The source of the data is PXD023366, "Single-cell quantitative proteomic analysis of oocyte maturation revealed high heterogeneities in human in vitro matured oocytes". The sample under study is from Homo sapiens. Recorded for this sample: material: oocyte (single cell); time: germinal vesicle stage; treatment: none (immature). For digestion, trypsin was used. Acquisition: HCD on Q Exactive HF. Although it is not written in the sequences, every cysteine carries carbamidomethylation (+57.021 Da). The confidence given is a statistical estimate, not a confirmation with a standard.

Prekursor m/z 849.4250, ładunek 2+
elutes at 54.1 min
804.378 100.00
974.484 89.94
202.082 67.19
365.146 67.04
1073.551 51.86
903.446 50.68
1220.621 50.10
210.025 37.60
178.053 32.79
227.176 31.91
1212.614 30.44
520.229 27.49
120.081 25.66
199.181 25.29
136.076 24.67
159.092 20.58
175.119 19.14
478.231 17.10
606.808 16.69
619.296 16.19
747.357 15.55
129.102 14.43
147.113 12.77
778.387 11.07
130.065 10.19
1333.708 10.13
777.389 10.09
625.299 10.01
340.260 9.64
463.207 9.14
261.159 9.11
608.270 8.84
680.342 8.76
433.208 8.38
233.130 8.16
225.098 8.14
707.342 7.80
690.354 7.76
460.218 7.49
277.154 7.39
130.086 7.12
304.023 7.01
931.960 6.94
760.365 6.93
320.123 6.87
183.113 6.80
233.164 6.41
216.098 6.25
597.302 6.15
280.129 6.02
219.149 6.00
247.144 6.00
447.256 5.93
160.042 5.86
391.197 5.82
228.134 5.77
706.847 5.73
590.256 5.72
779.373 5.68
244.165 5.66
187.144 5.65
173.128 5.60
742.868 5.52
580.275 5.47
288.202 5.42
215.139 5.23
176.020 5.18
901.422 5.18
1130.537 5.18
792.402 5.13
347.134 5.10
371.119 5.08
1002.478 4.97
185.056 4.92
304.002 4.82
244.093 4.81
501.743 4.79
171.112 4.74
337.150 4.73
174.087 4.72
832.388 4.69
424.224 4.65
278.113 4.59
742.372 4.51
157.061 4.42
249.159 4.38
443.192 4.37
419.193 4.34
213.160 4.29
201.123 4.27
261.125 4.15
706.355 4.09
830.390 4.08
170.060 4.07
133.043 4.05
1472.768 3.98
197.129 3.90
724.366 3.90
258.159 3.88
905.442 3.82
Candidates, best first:
- SNYLFVAVGQVGGACR (near certain)
Chemical formula: C74H116N22O22S | Calculated monoisotopic mass: 1696.8355 Da | Matched intensity: 60% | Cleavages seen: 12 of 15 | Species: Homo sapiens | Observed mass: 1696.835 Da | Order not shown by the fragments: S1-N2, G13-C15
Explained peaks: 804.378 = y8, 974.484 = y10, 202.082 = b2, 365.146 = b3, 1073.551 = y11, 903.446 = y9, 1220.621 = y12, 520.229 = y5, 120.081 = imm. F, 136.076 = imm. Y, 175.119 = y1, 478.231 = b4, 619.296 = y6, 747.357 = y7, 1333.708 = y13, 777.389 = b7-18, 625.299 = b5, 463.207 = y4, 261.159 = int LF, 608.270 = b5-17, 707.342 = b6-17, 460.218 = b4-18, 277.154 = int YL, 233.164 = int LF-28, 597.302 = a5, 219.149 = int FV-28, 247.144 = int FV, 391.197 = int NYL, 228.134 = int QV, 347.134 = b3-18, 185.056 = b2-17, 171.112 = int VA, 337.150 = a3, 174.087 = a2, 424.224 = int YLF, 278.113 = int NY, 249.159 = int YL-28, 706.355 = b6-18, 133.043 = imm. C(cam), 724.366 = b6